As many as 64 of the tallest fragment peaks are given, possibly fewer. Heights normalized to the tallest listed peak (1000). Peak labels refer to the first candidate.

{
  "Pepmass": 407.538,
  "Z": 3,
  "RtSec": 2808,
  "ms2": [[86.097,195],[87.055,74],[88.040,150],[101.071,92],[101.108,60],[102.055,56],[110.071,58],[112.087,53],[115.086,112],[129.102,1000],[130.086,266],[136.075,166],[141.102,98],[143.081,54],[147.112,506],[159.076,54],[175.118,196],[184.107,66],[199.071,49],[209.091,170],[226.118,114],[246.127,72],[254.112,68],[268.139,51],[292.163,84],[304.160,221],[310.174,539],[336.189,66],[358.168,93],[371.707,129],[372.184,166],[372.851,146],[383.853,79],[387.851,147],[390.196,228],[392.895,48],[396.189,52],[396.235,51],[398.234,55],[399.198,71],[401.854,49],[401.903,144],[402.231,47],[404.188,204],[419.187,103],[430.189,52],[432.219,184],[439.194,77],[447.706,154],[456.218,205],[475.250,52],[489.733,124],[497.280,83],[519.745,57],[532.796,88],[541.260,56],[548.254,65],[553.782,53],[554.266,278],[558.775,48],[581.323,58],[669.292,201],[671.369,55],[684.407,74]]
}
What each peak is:
147.11,y1+
310.17,y2+
432.22,y7++
489.73,y8++
553.78,y9++
358.17,b3+
456.22,b8++
129.10,y1-H2O+
130.09,y1-NH3+
292.16,y2-H2O+
226.12,b2-NH3+
390.20,b7-NH3++
447.71,b8-NH3++
87.06,a1+
372.18,int. KDQ
88.04,immonium D
101.07,immonium Q
101.11,immonium K
112.09,immonium R-NH3
136.08,immonium Y
Sequence: NKDQRPGDYK (99%)
Chemical formula: C51H81N17O18; Calculated mass: 1219.5945 Da; Matched intensity: 51%; Bonds covered: 5 of 9; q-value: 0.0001; Precursor neutral mass: 1219.592 Da; Residues the ladder does not order: Q4-D8

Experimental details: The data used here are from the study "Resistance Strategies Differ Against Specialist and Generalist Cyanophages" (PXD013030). Sample conditions: organism: Synechococcus; treatment: cyanophage infection. Peptides were generated by digestion with trypsin. Mass spectrometer Q Exactive, fragmentation HCD.